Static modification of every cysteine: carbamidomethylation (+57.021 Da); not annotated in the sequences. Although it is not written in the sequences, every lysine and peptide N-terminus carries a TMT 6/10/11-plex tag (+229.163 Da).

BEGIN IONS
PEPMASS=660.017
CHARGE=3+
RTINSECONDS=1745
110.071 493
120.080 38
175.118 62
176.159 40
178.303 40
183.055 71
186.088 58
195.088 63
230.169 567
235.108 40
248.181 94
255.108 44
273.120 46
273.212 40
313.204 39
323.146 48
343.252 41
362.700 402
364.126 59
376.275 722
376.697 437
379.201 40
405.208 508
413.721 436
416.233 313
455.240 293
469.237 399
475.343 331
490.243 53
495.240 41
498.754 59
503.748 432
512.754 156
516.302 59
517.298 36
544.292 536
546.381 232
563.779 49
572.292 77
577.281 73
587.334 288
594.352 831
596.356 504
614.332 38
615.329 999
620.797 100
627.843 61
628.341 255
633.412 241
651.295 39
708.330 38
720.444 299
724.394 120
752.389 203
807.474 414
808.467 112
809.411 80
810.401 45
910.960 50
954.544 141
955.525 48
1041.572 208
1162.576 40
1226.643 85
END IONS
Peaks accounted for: y1 +K 376.275, y2 +V 475.343, y3 +A 546.381, y4 +S 633.412, y5 +S 720.444, y6 +S 807.474, y7 +F 954.544, y8 +S 1041.572, b2 +AD 416.233, b3 +Q 544.292, b4 +A 615.329, b5 +H 752.389, b5^2 376.697, b6 +G 809.411, b6^2 405.208, b7^2 +Q 469.237, b8^2 +S 512.754, b8-H2O^2 503.748, b9-H2O^2 577.281, b10-H2O^2 620.797, a1 273.212, a3 516.302, a4 587.334, a5 724.394, GQ internal 186.088, HG internal 195.088, SF internal 235.108, GQS-H2O internal 255.108, GQS internal 273.120, HGQ internal 323.146, H immonium 110.071, F immonium 120.080, cleaved tag 230.169
Best candidate: ADQAHGQSFSSSAVK
Confidence: very high
Modifications: only the fixed ones
Calculated monoisotopic mass: 1977.0321 Da
Explained intensity: 68%
Bonds covered: 13 of 14
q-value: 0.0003
Taxon: Mus musculus
Measured neutral mass: 1977.029 Da
Cleavage: one end was not made by the enzyme

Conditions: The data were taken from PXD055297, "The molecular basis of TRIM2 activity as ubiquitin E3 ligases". Organisms in this study: Homo sapiens and Mus musculus. Proteolysis: trypsin. Fragmentation technique: HCD.